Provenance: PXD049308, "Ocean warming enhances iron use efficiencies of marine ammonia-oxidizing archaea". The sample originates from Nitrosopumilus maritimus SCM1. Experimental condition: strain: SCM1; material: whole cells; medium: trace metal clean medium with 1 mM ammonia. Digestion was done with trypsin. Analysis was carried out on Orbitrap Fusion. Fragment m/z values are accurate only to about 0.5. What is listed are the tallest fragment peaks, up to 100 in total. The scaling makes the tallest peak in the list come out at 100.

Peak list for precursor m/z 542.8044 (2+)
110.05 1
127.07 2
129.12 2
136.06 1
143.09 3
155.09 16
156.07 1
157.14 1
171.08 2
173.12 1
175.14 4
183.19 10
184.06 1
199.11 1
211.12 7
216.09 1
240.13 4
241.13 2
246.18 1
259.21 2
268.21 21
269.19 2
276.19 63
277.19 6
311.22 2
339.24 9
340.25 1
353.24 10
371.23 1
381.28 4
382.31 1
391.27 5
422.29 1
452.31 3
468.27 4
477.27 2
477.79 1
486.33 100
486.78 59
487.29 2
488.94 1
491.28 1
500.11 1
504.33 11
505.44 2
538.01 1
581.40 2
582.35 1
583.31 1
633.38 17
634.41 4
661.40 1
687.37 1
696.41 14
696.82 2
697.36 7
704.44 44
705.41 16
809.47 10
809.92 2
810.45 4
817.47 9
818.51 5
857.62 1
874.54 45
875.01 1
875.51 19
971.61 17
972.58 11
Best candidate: IPGIAEIDTR
Probability correct: 0.99
Could also be: -
Modifications: none
Elemental formula: C47H81N13O16
Precursor error: +1.7 ppm
Share of listed intensity explained: 67%
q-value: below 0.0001
Organism: Nitrosopumilus maritimus
Measured neutral mass: 1083.594 Da
Assignments: 175.14 [y1], 276.19 [y2], 391.27 [y3], 504.33 [y4], 633.38 [y5], 704.44 [y6], 817.47 [y7], 874.54 [y8], 971.61 [y9], 211.12 [b2], 268.21 [b3], 381.28 [b4], 452.31 [b5], 809.47 [b8], 477.27 [y9-H2O++], 183.19 [a2], 240.13 [a3], 486.33 [y9++ or y4-H2O], 382.31 [b4 13C], 505.44 [y4 13C], 634.41 [y5 13C], 705.41 [y6 13C], 818.51 [y7 13C], 972.58 [y9 13C]